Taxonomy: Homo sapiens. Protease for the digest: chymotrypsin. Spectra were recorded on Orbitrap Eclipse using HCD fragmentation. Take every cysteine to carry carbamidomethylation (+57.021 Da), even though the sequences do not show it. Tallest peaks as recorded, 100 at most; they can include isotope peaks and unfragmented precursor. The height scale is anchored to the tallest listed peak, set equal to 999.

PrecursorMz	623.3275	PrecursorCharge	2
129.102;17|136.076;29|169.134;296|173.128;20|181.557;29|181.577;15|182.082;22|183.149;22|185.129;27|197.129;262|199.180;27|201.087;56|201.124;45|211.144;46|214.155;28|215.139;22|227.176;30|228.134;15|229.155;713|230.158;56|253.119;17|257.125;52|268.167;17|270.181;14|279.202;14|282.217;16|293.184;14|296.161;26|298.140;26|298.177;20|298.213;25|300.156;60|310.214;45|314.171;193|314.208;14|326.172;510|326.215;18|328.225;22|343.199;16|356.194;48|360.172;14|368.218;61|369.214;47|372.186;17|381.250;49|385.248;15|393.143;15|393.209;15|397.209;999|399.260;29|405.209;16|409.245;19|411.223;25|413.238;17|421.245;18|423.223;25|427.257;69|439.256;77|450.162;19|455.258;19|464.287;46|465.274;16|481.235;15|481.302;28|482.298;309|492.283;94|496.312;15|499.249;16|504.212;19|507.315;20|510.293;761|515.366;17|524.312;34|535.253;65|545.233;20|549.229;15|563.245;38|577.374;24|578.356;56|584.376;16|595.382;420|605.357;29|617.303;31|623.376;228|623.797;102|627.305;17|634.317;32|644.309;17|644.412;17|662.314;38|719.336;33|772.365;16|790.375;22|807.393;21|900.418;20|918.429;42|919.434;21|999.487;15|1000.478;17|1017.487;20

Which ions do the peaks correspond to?
- y2, 229.155
- y3, 328.225
- b4, 393.143
- b5, 450.162
- b6, 563.245
- b7, 662.314
- b8, 719.336
- b9, 790.375
- b10, 918.429
- y2-H2O, 211.144
- y3-H2O, 310.214
- y4-NH3, 439.256
- y5-NH3, 510.293
- b6-H2O, 545.233
- b7-H2O, 644.309
- b9-H2O, 772.365
- b10-H2O, 900.418
- b11-H2O, 999.487
- b11-NH3, 1000.478
- a6, 535.253
- a7, 634.317
- int VGA, 228.134
- int GAQ, 257.125
- int GIV, 270.181
- int VGAQ, 356.194
- Y immonium, 136.076
- y2 isotope, 230.158
- b10 isotope, 919.434

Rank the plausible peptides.
1. YGGN[Deamidated]GIVGAQVPL (confidence 0.95)

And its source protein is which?
Pyruvate dehydrogenase E1 component subunit alpha, somatic form, mitochondrial (PDHA1, P08559), residues 161 to 173.

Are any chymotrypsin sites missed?
1 in total, after Y1.

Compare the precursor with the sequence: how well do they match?
Calculated m/z 623.3273 implies an error of +0.3 ppm.